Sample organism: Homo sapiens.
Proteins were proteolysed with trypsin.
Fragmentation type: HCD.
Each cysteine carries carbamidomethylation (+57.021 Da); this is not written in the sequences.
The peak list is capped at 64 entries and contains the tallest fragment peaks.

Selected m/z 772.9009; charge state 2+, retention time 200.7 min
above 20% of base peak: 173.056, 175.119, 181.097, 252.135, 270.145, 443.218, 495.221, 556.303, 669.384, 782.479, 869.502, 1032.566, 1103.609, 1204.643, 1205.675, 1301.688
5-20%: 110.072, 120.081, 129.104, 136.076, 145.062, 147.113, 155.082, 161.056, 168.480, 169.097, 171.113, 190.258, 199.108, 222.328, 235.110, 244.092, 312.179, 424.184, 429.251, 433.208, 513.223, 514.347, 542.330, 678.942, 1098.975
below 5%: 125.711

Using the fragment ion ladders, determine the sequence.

In neutral form, the 2+ precursor at m/z 772.9009 has a mass of 1543.787 Da.

The y ladder begins at 19.018 (water plus a proton) and is read from the C-terminus:
y1 175.119: +156.101 = R
y2 312.179: +137.060 = H
y3 443.218: +131.039 = M
y4 556.303: +113.085 = L/I
y5 669.384: +113.081 = L/I
y6 782.479: +113.095 = L/I
y7 869.502: +87.023 = S
y8 1032.566: +163.064 = Y
y9 1103.609: +71.043 = A
y10 1204.643: +101.034 = T
y11 1301.688: +97.045 = P
The gap from the last y ion to the whole peptide (MH+) is 243.11, which corresponds to perhaps D + K, or G + W (order unknown)

The b series is read from the N-terminus and starts from a proton (1.007):
b ion 173.056: +172.049 = perhaps D + G (order unknown)
b ion 244.092: +71.036 = A
b ion 513.223: +269.131 = a gap, not read here

Together the steps give [172.049]APTAYSLLLMHR, with each open stretch written as its mass. L is written for L/I.

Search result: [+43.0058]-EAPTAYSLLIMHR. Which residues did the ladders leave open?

Gap 172.049 -> [+43.0058]-E (172.048)
Total: 1543.782 Da calculated, 1543.787 Da from the precursor.

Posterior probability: 99%
Ion assignments:
175.119 → y1
312.179 → y2
443.218 → y3
556.303 → y4
669.384 → y5
782.479 → y6
869.502 → y7
1032.566 → y8
1103.609 → y9
1204.643 → y10
1301.688 → y11
173.056 → b1
244.092 → b2
513.223 → b5
424.184 → b4-H2O
495.221 → b5-H2O
145.062 → a1
169.097 → int AP
171.113 → int PT-CO
181.097 → int PT-H2O
199.108 → int PT
235.110 → int AY
252.135 → int APT-H2O
270.145 → int APT
433.208 → int PTAY
110.072 → imm H
136.076 → imm Y